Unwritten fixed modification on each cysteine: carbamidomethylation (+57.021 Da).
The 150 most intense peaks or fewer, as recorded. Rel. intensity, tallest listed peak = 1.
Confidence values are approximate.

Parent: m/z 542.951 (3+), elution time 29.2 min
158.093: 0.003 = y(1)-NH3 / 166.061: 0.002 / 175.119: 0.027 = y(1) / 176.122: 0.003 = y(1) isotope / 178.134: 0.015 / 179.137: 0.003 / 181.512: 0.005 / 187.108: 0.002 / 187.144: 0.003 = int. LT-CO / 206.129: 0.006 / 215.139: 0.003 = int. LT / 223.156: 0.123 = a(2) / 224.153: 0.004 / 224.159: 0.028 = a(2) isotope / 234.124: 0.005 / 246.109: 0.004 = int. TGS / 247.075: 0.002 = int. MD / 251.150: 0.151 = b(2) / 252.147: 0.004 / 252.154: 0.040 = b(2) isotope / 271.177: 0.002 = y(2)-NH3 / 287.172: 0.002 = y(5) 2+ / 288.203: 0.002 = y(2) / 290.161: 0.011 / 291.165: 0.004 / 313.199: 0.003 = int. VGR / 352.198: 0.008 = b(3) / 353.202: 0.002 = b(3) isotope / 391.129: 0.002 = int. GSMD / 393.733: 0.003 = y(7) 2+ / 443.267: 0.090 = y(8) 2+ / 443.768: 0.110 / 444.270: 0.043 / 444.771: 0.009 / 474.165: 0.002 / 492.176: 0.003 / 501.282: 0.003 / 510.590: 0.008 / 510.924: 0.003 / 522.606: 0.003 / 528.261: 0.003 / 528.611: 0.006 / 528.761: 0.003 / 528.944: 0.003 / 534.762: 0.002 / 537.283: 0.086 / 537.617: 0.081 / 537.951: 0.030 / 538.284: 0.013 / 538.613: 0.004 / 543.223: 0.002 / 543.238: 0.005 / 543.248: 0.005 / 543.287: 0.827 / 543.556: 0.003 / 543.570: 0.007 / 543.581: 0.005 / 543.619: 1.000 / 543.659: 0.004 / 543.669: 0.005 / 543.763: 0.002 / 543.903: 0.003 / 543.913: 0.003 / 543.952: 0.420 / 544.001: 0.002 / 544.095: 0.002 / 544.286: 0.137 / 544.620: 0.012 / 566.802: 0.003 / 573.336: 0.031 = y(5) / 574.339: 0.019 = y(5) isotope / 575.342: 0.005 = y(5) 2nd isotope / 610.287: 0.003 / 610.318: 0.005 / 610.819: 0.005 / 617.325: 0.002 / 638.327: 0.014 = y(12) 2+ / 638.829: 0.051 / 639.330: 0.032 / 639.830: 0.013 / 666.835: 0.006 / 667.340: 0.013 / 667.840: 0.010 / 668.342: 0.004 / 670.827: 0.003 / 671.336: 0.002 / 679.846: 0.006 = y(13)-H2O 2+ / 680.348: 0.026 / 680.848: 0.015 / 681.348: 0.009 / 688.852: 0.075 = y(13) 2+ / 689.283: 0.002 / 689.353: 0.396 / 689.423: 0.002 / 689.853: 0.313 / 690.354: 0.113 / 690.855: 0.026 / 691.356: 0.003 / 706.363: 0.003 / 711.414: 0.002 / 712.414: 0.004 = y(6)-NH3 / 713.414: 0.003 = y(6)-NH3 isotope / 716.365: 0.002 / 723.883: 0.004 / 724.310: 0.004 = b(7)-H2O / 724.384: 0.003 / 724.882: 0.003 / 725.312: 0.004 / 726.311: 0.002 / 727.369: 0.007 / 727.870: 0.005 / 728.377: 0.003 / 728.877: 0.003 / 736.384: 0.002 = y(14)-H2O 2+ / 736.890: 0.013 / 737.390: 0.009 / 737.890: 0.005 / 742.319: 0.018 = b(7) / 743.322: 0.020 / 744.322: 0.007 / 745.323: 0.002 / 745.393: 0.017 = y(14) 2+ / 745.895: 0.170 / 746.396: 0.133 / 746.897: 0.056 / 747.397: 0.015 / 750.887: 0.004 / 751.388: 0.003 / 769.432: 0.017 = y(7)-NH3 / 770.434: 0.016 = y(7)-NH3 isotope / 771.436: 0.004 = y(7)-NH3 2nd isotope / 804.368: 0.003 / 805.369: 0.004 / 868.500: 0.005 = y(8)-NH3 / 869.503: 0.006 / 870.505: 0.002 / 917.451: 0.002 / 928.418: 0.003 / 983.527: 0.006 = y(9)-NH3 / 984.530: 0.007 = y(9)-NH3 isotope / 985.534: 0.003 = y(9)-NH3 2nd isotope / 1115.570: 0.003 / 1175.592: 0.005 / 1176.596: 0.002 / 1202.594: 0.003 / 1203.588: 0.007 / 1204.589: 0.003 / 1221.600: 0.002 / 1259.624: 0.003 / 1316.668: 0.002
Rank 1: HLTGSMDVGRPSTLR
Certainty: good
Modified residues: none; Molecular formula: C67H115N23O22S; Monoisotopic mass: 1625.8308 Da; Explained intensity: 14%; Stretches of unproven order: G4-D7, G9-R10, P11-T13

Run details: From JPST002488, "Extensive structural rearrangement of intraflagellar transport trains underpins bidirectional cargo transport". Sample organism: Chlamydomonas reinhardtii. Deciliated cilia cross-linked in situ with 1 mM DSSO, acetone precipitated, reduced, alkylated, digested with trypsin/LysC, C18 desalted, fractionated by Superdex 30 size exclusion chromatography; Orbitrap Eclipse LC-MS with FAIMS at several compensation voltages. The proteins had been digested by trypsin. Spectra were acquired on Orbitrap Eclipse.